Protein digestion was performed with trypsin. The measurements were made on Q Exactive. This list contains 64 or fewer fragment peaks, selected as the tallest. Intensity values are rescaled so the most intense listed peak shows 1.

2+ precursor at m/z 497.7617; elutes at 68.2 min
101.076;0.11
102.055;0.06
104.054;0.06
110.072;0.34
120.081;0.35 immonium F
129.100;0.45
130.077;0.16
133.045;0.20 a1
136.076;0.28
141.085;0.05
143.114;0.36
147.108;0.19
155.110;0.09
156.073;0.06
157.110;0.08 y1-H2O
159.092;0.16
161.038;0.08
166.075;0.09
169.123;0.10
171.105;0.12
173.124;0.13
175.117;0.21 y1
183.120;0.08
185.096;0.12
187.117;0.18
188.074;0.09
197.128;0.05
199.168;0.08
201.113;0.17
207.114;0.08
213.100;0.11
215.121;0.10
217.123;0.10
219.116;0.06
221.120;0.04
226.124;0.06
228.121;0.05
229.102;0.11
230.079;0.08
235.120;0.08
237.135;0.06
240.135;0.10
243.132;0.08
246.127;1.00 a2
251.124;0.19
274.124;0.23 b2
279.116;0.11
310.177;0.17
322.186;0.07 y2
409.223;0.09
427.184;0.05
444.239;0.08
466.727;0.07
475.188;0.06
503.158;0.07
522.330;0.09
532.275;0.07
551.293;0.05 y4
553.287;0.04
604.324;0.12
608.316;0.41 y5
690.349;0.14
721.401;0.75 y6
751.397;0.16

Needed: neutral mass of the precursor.
A neutral mass of 993.509 Da follows from (m/z − 1.00728) × 2.

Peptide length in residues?
It has 8 residues.

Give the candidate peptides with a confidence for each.
C(cam)IIGTQFR 0.98

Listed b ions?
b2.

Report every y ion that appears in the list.
y1, y2, y4, y5 and y6.